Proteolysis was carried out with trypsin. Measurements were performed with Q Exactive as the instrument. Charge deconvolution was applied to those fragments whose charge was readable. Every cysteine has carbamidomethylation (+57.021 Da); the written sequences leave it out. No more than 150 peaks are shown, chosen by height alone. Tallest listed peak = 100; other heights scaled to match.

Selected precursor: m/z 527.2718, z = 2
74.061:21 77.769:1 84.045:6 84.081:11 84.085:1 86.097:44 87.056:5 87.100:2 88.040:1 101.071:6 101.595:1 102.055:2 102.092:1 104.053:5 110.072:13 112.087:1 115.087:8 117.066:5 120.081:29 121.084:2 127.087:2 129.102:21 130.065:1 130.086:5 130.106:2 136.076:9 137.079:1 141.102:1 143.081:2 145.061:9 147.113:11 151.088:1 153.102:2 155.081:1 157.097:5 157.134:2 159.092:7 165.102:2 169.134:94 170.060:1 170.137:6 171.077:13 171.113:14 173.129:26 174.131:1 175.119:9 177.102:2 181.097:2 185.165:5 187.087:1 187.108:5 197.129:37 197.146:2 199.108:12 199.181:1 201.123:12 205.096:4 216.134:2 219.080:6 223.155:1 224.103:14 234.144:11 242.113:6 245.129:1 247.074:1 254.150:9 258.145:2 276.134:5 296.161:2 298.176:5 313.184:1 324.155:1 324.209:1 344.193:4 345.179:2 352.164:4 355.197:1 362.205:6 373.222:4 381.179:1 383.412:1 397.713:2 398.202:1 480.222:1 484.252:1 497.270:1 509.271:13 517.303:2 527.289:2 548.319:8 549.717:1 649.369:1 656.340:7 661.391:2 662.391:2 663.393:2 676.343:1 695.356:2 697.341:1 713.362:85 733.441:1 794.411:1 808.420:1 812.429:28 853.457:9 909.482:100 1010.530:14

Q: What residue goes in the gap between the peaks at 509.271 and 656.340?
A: Delta = 147.069; match: phenylalanine (F) (residue mass 147.068).

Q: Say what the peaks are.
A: 147.11 is y1 | 234.14 is y2 | 362.21 is y3 | 509.27 is y4 | 656.34 is y5 | 713.36 is y6 | 812.43 is y7 | 909.48 is y8 | 145.06 is b1 | 242.11 is b2 | 398.20 is b4 | 129.10 is y1-H2O | 130.09 is y1-NH3 | 216.13 is y2-H2O | 344.19 is y3-H2O | 345.18 is y3-NH3 | 695.36 is y6-H2O | 397.71 is y7-H2O++ | 224.10 is b2-H2O | 117.07 is a1 | 313.18 is a3 | 157.10 is internal VG | 169.13 is internal PV-CO | 177.10 is internal GF-CO | 197.13 is internal PV | 205.10 is internal GF | 254.15 is internal PVG | 276.13 is internal FQ | 352.16 is internal GFF | 480.22 is internal GFFQ | 676.34 is internal PVGFFQ | 74.06 is imm(T) | 84.05 is imm(Q-NH3) | 84.08 is imm(K-NH3) | 101.07 is imm(Q) | 120.08 is imm(F) | 121.08 is imm(F) iso1 | 130.11 is y1-H2O iso1 | 170.14 is internal PV-CO iso1

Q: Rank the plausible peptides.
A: {"(carb)-TPVGFFQSK": "90%"}

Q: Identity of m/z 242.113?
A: The signal at m/z 242.113 is annotated b2: the first 2 residues (TP), charge 1+.

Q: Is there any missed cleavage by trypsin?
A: Count: 0.

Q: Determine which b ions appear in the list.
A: b1, b2 and b4.